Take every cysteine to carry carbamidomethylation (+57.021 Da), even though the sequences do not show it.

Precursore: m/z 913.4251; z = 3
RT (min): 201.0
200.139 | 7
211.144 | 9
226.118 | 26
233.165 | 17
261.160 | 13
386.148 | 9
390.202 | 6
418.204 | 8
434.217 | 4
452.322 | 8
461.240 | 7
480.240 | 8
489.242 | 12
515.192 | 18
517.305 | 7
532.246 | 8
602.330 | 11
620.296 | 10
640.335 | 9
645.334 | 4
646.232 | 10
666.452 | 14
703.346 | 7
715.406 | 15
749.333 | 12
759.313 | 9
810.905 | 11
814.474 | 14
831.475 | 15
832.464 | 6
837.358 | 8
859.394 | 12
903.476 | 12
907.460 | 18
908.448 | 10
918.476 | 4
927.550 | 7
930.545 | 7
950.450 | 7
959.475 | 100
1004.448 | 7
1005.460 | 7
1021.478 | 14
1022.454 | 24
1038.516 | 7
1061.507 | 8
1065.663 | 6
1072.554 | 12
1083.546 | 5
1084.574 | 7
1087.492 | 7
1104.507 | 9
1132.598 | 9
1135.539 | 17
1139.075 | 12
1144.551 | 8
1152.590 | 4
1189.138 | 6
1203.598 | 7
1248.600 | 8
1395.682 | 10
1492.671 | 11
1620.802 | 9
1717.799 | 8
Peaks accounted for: y3 +VCR at 434.217; y4 +W at 620.296; y5 +E at 749.333; y7 +PI at 959.475; y7++ at 480.240; y8 +I at 1072.554; y9 +M at 1203.598; y11 +CE at 1492.671; y13 +PQ at 1717.799; y13++ at 859.394; b7 at 837.358; b8 +I at 950.450; b9 +A at 1021.478; b9-NH3 at 1004.448; int. PQC at 386.148; int. PQCE at 515.192; int. PQCEM at 646.232; int. PQCEMI at 759.313; b9-NH3 isotope at 1005.460
Top candidate: (carb)-KCGETAFIAPQCEMIPIEWVCR (0.90)
Mods: carbamylation on the N-terminus | Monoisotopic mass: 2737.2485 Da | Mass error: +1.8 ppm | Backbone bonds with an ion: 10 of 21 | Protein match: Bifunctional phosphoribosylaminoimidazole carboxylase/phosphoribosylaminoimidazole succinocarboxamide synthetase (PAICS, P22234) | Residues: 80-101 | Protein's organism: Homo sapiens | Order taken from the database: K1-F7, P10-Q11, C12-E13, P16-I17, V20-R22

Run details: Biological source: Homo sapiens. Recorded for this sample: strain: LoVo. Digest: trypsin. How were the ions fragmented? By HCD.